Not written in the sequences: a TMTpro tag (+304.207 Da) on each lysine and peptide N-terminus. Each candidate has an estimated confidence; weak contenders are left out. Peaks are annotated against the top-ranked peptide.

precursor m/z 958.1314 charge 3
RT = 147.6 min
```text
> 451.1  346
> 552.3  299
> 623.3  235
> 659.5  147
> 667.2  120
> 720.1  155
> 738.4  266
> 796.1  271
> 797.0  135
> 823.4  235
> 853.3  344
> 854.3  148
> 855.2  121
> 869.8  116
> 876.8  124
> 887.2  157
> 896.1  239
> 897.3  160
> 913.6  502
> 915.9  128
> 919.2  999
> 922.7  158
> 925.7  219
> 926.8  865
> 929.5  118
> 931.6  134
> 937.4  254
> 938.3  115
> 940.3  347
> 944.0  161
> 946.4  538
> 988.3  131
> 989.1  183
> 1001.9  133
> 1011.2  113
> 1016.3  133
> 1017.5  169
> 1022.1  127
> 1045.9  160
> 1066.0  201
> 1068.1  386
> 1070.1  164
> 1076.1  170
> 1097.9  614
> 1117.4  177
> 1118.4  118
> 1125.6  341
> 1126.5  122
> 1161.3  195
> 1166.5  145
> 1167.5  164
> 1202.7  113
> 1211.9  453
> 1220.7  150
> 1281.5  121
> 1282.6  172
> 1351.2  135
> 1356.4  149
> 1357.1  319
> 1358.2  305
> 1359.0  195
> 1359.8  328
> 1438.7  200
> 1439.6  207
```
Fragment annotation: no ion series assigned
Peptide call: not identified
Observed mass: 2871.372 Da

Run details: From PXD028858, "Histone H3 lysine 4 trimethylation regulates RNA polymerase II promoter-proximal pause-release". The sample under study is from Mus musculus. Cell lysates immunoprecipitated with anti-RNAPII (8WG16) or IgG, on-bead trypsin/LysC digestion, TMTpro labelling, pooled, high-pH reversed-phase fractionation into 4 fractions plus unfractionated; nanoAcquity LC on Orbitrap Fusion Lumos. Recorded for this sample: strain: E14 embryonic stem cells, DPY30-mAID; material: cells; extract: immunoprecipitate; mixed conditions: vehicle (DMSO) 0 h and auxin 8 h; anti-RNA polymerase II and IgG control pull-downs. The protein sample was treated with trypsin for digestion. Spectra from Orbitrap Fusion Lumos, fragmentation method CID. Fragment tolerance: 0.5 m/z.